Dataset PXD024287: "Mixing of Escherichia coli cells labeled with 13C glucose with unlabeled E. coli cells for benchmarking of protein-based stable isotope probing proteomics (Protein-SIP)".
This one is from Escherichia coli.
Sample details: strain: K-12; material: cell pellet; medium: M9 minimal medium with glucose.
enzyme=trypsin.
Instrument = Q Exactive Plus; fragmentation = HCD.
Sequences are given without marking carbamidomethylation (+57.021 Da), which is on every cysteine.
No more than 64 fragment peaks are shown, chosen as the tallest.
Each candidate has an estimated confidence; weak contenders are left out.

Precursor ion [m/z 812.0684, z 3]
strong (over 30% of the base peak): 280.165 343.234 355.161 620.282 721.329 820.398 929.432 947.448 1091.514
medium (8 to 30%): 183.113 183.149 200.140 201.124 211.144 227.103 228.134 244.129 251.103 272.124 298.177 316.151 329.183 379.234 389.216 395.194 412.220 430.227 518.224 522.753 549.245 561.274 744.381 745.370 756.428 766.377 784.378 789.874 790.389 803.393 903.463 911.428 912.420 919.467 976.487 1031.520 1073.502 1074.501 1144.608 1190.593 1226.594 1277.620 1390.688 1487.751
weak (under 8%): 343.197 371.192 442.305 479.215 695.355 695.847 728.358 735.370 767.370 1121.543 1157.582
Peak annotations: 820.398 = y7, 1091.514 = y10, 721.329 = y6, 280.165 = internal-PLS-H2O, 947.448 = b8, 929.432 = b8-H2O, 355.161 = internal-PEQ, 620.282 = y5, 549.245 = y4, 919.467 = y8, 976.487 = y9, 1277.620 = y12, 1190.593 = y11, 412.220 = b4-H2O, 298.177 = internal-PLS, 183.149 = internal-PL-CO, 744.381 = y14²⁺, 784.378 = b7, 518.224 = internal-PEQY, 200.140 = a2, 211.144 = internal-PL, 1487.751 = y14, 272.124 = internal-VN[Deamidated]G, 766.377 = b7-H2O, 389.216 = y3, 183.113 = internal-VT-H2O, 228.134 = b2, 430.227 = b4, 1390.688 = y13, 201.124 = internal-VT, 329.183 = b3, 1074.501 = y10-H2O iso1, 1073.502 = y10-H2O, 227.103 = internal-PE, 1226.594 = b11-H2O, 735.370 = y14-H2O²⁺, 728.358 = internal-PEQYPL, 695.847 = y13²⁺, 371.192 = internal-VN[Deamidated]GV, 1157.582 = b10
Putative peptide: QVTTPEQYPLSVN[Deamidated]GVVTACNQK - firm
Modifications: deamidation on N13 | Theoretical neutral mass: 2433.1846 Da | Intensity explained: 77% | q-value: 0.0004 | Protein: UPF0502 protein YceH (yceH, Q8X8M9) | Protein positions: 20-41 | Taxon: Escherichia coli | Neutral mass: 2433.183 Da | Order taken from the database: Q1-V2, P5-Q7, N20-K22